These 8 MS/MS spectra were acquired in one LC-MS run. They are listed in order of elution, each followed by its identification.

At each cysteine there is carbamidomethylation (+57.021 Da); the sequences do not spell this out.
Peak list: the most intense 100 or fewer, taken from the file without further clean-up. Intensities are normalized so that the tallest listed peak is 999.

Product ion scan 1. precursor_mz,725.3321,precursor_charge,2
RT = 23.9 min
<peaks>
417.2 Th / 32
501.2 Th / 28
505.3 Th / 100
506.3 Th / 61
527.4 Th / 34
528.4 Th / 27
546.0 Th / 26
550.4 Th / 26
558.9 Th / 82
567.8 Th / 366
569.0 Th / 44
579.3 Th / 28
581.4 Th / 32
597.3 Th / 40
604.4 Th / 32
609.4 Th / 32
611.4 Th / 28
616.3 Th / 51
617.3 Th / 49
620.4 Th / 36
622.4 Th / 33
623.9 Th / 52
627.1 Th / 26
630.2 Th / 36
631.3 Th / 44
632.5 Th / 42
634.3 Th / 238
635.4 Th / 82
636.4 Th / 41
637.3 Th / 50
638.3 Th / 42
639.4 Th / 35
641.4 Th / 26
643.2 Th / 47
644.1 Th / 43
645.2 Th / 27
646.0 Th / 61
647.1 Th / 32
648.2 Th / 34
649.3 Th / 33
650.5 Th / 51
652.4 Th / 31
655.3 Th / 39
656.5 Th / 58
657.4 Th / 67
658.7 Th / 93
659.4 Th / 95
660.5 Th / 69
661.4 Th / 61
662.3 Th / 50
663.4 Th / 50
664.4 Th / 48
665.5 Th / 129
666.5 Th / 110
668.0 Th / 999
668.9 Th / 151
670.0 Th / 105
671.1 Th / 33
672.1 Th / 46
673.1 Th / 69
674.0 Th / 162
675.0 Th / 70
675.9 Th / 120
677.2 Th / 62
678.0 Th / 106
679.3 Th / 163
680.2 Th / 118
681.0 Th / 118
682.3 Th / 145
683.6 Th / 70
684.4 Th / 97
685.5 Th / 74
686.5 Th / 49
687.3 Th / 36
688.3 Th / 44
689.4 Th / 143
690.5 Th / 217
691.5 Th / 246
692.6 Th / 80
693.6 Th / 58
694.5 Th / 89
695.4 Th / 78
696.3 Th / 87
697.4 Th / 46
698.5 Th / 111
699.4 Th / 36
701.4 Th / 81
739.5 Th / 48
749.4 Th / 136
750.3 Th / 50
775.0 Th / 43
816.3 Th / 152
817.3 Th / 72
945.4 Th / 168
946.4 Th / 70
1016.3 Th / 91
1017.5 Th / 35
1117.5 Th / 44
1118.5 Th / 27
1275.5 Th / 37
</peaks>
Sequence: DAETAGRDEASATR
Confidence in the match: confident
Calculated monoisotopic mass: 1448.6492 Da
Peak assignments: 505.3 = y5 | 558.9 = y11-18^2+ | 567.8 = y11^2+ | 616.3 = y6-18 | 634.3 = y6 | 635.4 = y6 13C | 668.0 = y13^2+ | 701.4 = b7 | 749.4 = y7 | 750.3 = y7 13C | 816.3 = b8 | 817.3 = b8 13C | 945.4 = b9 | 946.4 = b9 13C | 1016.3 = b10 | 1017.5 = b10 13C | 1117.5 = y11-17 | 1118.5 = y11-17 13C | 1275.5 = b13

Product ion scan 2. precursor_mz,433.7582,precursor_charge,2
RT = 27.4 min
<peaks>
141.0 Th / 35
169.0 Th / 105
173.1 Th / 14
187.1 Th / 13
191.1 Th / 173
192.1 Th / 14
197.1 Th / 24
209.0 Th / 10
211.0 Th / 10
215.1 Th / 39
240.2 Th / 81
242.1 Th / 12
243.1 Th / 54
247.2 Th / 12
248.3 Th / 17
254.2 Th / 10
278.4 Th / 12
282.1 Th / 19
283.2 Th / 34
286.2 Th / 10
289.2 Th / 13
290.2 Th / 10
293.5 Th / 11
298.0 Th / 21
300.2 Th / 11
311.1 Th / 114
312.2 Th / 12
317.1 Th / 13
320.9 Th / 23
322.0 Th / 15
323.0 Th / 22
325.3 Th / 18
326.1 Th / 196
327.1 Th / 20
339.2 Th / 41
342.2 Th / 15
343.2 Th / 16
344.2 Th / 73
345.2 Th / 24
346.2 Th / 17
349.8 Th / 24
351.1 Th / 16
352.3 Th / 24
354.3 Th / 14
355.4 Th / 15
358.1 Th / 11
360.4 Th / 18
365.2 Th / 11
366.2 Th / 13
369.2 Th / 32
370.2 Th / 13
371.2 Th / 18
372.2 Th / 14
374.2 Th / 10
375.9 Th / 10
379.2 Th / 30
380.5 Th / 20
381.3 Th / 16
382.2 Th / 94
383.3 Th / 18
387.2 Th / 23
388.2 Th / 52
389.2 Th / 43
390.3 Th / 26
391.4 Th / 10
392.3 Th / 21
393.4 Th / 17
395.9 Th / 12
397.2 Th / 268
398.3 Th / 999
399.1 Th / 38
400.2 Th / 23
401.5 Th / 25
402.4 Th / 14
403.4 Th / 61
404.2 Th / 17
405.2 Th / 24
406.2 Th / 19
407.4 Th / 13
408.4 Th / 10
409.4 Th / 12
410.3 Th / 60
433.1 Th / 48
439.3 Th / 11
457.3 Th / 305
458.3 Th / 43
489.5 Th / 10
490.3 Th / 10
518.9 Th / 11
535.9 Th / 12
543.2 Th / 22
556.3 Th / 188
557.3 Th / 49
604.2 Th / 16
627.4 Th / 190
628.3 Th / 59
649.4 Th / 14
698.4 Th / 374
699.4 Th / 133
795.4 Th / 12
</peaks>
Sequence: APAAVPAAAK
Confidence in the match: confident
Calculated monoisotopic mass: 865.5022 Da
Protein's organism: Trypanosoma cruzi
Peak assignments: 141.0 = a2 | 169.0 = b2 | 240.2 = b3 | 283.2 = a4 | 311.1 = b4 | 349.8 = y8^2+ | 382.2 = a5 | 398.3 = y9^2+ | 410.3 = b5 | 457.3 = y5 | 458.3 = y5 13C | 556.3 = y6 | 557.3 = y6 13C | 627.4 = y7 | 628.3 = y7 13C | 698.4 = y8 | 699.4 = y8 13C

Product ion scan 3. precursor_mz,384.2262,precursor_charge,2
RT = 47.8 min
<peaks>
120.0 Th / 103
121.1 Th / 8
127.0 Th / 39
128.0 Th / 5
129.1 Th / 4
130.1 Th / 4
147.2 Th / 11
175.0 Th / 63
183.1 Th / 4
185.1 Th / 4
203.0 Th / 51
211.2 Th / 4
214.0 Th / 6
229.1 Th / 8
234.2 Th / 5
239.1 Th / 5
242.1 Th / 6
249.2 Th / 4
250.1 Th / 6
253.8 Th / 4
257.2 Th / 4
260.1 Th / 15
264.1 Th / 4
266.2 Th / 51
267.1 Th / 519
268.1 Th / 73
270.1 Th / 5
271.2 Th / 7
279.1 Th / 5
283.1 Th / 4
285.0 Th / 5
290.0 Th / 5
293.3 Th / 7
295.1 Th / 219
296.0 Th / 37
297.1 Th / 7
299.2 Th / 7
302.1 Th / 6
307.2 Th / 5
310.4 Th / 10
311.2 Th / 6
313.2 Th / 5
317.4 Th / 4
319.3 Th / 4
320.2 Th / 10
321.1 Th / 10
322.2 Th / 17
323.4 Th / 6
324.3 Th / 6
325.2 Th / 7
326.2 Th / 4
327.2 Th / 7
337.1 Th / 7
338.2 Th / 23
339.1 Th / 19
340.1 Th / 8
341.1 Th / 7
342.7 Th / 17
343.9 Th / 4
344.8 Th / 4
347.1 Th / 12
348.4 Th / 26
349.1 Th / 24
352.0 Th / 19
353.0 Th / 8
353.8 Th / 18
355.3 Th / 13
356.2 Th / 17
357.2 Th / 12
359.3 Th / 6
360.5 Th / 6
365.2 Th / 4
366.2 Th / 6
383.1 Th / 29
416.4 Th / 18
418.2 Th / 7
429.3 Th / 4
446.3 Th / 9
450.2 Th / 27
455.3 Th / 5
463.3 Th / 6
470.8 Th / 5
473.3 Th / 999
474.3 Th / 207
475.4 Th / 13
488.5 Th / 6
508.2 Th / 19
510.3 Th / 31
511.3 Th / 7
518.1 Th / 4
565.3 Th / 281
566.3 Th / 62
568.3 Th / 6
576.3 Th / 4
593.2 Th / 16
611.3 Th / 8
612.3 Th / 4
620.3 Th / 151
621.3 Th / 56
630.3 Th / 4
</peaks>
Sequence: FFGGVLK
Confidence in the match: fairly confident
Calculated monoisotopic mass: 766.4378 Da
Protein's organism: Trypanosoma cruzi
Peak assignments: 267.1 = a2 | 295.1 = b2 | 473.3 = y5 | 474.3 = y5 13C | 620.3 = y6 | 621.3 = b6

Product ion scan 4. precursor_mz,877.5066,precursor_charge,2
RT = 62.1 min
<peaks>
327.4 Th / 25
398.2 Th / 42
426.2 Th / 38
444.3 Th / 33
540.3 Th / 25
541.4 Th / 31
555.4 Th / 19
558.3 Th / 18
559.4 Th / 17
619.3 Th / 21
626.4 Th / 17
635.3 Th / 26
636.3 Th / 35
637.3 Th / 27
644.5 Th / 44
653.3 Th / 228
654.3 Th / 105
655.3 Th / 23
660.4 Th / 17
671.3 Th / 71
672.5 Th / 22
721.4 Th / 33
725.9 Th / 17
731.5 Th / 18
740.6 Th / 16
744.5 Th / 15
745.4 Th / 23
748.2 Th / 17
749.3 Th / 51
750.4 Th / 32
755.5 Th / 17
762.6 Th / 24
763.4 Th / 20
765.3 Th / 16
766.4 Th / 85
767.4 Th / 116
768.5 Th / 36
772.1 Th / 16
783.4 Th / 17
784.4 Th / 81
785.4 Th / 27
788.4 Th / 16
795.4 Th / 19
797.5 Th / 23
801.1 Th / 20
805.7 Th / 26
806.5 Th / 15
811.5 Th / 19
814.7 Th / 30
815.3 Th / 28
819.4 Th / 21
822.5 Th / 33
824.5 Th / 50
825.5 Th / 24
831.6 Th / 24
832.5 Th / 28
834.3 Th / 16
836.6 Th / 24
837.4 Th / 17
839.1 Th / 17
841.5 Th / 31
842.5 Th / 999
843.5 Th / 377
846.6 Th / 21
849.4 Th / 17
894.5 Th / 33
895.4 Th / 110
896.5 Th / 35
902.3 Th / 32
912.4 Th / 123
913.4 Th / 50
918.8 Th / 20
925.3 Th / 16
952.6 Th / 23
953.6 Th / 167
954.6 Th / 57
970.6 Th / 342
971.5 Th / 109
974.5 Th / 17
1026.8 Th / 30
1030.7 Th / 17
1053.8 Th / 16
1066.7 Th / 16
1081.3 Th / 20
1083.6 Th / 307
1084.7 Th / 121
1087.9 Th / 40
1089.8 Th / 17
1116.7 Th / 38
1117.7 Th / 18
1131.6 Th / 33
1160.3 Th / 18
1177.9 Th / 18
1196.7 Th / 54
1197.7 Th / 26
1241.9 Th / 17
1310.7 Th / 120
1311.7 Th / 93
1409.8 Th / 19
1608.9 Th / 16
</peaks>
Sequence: ETNVNLLQPTGTLLLK
Confidence in the match: confident
Calculated monoisotopic mass: 1752.9985 Da
Protein's organism: Trypanosoma cruzi
Peak assignments: 426.2 = b4-18 | 444.3 = b4 | 540.3 = b5-18 | 644.5 = y6 | 653.3 = b6-18 | 671.3 = b6 | 672.5 = b6 13C | 745.4 = y7 | 762.6 = y14^2+ | 766.4 = b7-18 | 767.4 = b7-17 | 768.5 = b7-17 13C | 784.4 = b7 | 785.4 = b7 13C | 824.5 = y8-18 | 842.5 = y8 | 843.5 = y8 13C | 894.5 = b8-18 | 895.4 = b8-17 | 896.5 = b8-17 13C | 912.4 = b8 | 913.4 = b8 13C | 952.6 = y9-18 | 953.6 = y9-17 | 954.6 = y9-17 13C | 970.6 = y9 | 971.5 = y9 13C | 1083.6 = y10 | 1084.7 = y10 13C | 1196.7 = y11 | 1197.7 = y11 13C | 1310.7 = y12 | 1311.7 = y12 13C

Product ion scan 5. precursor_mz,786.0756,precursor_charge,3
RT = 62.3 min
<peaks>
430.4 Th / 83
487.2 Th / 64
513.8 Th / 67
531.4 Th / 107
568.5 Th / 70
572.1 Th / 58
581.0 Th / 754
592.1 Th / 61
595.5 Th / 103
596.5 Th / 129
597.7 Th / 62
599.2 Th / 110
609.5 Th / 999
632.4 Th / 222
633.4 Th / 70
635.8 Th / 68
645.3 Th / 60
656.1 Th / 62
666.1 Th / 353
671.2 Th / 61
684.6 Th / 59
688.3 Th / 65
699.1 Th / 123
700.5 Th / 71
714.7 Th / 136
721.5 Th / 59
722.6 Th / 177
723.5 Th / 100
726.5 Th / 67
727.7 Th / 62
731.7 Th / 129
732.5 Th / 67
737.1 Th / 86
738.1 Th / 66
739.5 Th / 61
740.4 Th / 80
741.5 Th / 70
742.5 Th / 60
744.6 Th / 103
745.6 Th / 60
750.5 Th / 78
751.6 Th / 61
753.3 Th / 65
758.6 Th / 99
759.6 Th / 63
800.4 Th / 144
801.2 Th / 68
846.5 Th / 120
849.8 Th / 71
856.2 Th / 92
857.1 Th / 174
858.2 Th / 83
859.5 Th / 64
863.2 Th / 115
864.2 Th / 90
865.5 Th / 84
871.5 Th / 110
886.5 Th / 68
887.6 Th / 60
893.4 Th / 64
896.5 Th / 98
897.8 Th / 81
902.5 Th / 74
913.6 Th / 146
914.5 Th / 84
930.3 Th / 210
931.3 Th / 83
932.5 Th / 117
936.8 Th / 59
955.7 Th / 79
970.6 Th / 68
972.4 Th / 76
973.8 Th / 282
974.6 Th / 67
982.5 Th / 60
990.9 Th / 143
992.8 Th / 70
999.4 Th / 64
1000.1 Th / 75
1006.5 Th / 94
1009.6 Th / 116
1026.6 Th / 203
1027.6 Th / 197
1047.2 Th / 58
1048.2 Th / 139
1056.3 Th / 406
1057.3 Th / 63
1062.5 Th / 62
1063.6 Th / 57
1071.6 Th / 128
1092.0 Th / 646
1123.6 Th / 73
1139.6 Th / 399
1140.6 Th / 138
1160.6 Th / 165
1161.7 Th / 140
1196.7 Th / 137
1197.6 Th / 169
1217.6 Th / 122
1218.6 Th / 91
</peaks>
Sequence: LLQQNMNAILGPGCDVTTALAR
Confidence in the match: confident
Calculated monoisotopic mass: 2355.2039 Da
Protein's organism: Trypanosoma cruzi
Peak assignments: 430.4 = y4 | 531.4 = y5 | 581.0 = y11^2+ | 599.2 = b11^2+ | 609.5 = y12^2+ | 632.4 = y6 | 633.4 = y6 13C | 666.1 = y13^2+ | 722.6 = y14^2+ | 846.5 = y8 | 863.2 = b16^2+ | 896.5 = b8-17 | 913.6 = b8 or b17^2+ | 1006.5 = y9 | 1009.6 = b9-17 | 1026.6 = b9 | 1056.3 = b20^2+ | 1092.0 = b21^2+ | 1139.6 = b10 | 1140.6 = b10 13C | 1160.6 = y11 | 1161.7 = y11 13C | 1196.7 = b11 | 1217.6 = y12 | 1218.6 = y12 13C

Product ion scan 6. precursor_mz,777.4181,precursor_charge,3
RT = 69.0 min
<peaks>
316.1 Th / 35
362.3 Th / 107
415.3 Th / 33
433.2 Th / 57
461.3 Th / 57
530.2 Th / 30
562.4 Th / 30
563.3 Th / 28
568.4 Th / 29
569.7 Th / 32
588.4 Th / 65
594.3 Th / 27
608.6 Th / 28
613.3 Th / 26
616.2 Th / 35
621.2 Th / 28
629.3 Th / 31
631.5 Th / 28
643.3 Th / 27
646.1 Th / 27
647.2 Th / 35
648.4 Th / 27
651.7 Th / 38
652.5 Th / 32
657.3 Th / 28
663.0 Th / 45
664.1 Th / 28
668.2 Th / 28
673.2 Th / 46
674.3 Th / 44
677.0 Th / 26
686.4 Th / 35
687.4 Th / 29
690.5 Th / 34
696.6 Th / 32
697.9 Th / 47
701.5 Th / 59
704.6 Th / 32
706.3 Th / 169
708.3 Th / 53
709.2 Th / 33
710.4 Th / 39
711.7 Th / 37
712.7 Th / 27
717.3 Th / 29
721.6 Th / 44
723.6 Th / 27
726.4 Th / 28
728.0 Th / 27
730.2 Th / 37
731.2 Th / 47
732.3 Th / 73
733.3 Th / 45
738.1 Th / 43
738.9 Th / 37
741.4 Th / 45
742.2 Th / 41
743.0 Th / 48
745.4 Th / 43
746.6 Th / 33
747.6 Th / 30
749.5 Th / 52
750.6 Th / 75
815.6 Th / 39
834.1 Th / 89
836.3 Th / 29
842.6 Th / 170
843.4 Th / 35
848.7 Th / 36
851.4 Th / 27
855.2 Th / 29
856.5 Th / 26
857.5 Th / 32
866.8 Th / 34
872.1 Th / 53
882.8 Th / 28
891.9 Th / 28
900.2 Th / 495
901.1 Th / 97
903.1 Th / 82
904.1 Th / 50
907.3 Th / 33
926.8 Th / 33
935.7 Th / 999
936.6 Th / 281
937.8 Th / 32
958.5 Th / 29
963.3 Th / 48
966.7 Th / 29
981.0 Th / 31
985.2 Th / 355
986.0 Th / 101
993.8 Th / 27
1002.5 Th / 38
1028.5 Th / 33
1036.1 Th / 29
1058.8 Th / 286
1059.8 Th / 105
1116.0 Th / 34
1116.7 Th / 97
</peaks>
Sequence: VDFVADQPRPLEDFIAVTGLK
Confidence in the match: confident
Calculated monoisotopic mass: 2329.2318 Da
Protein's organism: Trypanosoma cruzi
Peak assignments: 362.3 = b3 | 461.3 = b4 | 588.4 = y6 | 701.5 = y7 | 706.3 = y19^3+ | 842.6 = y15^2+ | 900.2 = y16^2+ | 935.7 = y17^2+ | 985.2 = y18^2+ | 1028.5 = b9 | 1058.8 = y19^2+

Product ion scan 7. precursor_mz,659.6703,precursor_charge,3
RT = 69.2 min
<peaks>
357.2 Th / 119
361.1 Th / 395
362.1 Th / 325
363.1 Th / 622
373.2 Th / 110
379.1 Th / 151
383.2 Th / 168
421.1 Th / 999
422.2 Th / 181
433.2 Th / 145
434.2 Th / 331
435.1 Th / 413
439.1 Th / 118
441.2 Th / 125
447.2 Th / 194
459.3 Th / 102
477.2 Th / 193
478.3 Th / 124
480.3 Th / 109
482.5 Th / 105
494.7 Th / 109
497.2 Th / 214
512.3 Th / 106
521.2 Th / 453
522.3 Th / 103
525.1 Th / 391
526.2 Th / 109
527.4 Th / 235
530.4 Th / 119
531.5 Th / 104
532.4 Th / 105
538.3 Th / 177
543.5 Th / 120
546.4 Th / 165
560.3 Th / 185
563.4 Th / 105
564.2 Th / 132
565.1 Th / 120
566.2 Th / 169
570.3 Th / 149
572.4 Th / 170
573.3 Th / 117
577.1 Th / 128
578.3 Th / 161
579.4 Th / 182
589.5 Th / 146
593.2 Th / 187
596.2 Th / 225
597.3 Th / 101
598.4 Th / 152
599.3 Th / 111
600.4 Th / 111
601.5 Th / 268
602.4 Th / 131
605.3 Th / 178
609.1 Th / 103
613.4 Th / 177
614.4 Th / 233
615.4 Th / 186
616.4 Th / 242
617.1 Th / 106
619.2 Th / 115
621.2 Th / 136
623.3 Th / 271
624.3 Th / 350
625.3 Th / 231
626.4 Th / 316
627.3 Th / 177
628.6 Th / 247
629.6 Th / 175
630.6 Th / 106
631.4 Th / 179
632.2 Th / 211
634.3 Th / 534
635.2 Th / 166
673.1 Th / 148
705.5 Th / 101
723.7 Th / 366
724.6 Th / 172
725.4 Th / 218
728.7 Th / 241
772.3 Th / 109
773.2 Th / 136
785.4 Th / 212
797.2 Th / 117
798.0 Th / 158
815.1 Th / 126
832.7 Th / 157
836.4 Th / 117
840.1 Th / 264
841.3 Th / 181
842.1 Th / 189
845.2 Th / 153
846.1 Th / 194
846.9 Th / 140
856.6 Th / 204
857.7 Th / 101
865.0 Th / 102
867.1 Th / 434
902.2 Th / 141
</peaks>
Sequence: NLEAVVVDTTETAISCVR
Confidence in the match: fairly confident
Calculated monoisotopic mass: 1975.9885 Da
Protein's organism: Trypanosoma cruzi
Peak assignments: 357.2 = b3 | 434.2 = y3 | 521.2 = y4 | 522.3 = y4 13C | 626.4 = b6 | 634.3 = y5 | 635.2 = y5 13C | 725.4 = b7

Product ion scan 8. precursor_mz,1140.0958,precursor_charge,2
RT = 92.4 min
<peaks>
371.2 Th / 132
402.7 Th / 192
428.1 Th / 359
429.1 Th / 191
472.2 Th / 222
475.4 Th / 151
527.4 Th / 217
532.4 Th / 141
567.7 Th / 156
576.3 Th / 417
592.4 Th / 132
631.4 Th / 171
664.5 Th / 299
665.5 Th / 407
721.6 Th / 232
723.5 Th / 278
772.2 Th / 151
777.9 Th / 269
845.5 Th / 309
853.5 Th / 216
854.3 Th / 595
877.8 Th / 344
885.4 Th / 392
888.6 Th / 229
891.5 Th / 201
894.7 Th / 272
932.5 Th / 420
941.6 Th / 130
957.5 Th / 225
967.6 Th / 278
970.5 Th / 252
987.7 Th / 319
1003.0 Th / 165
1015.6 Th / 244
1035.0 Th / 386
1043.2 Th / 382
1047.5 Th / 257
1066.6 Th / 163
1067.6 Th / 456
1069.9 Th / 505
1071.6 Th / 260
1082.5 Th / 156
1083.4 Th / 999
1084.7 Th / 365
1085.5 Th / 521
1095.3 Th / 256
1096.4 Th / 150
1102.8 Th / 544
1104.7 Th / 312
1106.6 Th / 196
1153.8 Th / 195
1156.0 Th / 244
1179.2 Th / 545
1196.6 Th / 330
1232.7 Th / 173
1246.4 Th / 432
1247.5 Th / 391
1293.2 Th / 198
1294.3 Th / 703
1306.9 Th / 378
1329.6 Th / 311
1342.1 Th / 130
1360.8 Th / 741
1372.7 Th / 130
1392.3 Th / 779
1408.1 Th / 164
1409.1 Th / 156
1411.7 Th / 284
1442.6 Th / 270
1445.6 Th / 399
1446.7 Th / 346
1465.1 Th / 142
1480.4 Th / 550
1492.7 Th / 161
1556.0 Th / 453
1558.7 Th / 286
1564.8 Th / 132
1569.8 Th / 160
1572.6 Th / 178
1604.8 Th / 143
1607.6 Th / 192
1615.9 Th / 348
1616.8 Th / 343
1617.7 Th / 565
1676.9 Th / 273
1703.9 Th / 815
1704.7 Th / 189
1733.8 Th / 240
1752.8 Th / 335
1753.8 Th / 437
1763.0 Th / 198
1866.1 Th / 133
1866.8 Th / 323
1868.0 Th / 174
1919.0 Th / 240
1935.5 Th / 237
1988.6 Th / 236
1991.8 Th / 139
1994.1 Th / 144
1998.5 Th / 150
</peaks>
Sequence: AKLTLHGLAQYYMNVTEAQK
Confidence in the match: confident
Calculated monoisotopic mass: 2278.1780 Da
Protein's organism: Trypanosoma cruzi
Peak assignments: 475.4 = y4 | 527.4 = b5 | 576.3 = y5 | 664.5 = b6 | 721.6 = b7 | 723.5 = y12^2+ | 888.6 = b9-17 | 967.6 = b17^2+ | 1003.0 = b18^2+ | 1015.6 = b10-18 | 1083.4 = y9 | 1104.7 = y19^2+ | 1196.6 = b11 | 1246.4 = y10 | 1247.5 = y10 13C | 1445.6 = y12 | 1446.7 = y12 13C | 1558.7 = y13 | 1604.8 = b14 | 1615.9 = y14 | 1616.8 = y14 13C | 1703.9 = b15 | 1704.7 = b15 13C | 1752.8 = y15 | 1753.8 = y15 13C | 1866.1 = y16

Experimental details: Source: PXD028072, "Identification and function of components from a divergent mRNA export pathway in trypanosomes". Sample origin: Trypanosoma cruzi Dm28c. Experimental condition: strain: Dm28c; treatment: pull-down bait TcSub2. The proteins had been digested by trypsin. Note that the instrument was LTQ Orbitrap XL ETD. Low-resolution MS/MS; allow 0.5 m/z on fragment masses.